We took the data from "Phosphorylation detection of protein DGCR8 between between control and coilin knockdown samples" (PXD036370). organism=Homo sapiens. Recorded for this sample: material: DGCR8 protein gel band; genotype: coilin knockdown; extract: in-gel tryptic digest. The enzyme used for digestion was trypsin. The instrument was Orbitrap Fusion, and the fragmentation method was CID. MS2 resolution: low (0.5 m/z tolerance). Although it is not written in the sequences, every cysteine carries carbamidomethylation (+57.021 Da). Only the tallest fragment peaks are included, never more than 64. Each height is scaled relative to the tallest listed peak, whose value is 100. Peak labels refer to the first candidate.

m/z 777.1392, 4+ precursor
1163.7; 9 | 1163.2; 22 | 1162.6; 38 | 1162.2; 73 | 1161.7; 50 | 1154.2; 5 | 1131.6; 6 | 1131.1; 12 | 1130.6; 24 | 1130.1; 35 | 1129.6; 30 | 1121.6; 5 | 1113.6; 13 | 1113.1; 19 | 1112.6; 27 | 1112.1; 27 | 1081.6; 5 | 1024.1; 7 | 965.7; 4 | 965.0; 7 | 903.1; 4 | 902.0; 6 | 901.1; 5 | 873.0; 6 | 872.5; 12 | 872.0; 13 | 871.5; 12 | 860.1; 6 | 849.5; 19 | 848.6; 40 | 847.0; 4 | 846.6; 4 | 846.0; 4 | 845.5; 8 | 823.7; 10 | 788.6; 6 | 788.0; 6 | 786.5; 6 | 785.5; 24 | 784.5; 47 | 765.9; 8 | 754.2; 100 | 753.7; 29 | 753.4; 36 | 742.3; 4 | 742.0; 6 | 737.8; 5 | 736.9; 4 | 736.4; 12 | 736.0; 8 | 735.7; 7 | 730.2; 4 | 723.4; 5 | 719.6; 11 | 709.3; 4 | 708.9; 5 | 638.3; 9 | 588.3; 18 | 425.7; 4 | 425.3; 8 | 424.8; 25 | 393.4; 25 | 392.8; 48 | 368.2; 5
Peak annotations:
- 425.3: y3
- 588.3: y4
- 784.5: y6
- 392.8: y6^2+
- 845.5: y14^2+
- 902.0: y15^2+
- 1129.6: y19^2+
- 753.4: y19^3+
- 823.7: y21^3+
- 638.3: b6
- 368.2: b7^2+
- 848.6: b8
- 424.8: b8^2+
- 708.9: b13^2+
- 1112.1: b20^2+
- 1161.7: b21^2+
- 785.5: y6 13C
- 849.5: b8 13C
Best candidate: GRPPTEPLPDGWIM(diox)TFHNSGVPVYLHR (35%); or another sequence or form (65%)
Neutral mass: 3104.528 Da